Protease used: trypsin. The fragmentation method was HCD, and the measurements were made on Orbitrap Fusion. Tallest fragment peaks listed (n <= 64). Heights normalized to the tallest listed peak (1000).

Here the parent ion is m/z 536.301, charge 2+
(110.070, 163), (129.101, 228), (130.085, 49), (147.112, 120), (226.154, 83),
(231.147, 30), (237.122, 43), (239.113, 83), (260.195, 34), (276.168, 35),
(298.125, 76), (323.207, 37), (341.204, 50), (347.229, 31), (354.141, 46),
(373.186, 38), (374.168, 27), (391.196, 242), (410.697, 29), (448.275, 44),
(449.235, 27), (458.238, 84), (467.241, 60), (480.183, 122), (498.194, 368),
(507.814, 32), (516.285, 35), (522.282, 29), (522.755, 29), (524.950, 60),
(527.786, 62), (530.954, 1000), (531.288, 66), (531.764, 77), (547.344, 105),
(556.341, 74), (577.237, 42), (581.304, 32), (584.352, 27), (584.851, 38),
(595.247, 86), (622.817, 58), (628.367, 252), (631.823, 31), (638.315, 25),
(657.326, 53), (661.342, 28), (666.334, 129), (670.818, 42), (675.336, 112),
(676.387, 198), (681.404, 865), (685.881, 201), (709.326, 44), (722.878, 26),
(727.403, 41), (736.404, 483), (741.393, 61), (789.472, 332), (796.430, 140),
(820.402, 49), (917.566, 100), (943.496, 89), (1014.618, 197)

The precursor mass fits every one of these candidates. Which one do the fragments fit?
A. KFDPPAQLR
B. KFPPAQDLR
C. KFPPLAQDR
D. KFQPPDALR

(A)
The b and y ion matches total 7 for A, 4 for B, 3 for C and 3 for D.

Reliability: confident, 98%
Ion assignments:
b2	276.17
y6^2	341.20
b3-18	373.19
b3-17	374.17
b3	391.20
prec-17^2	527.79
y5	584.35
y6	681.40
y7	796.43
y8	943.50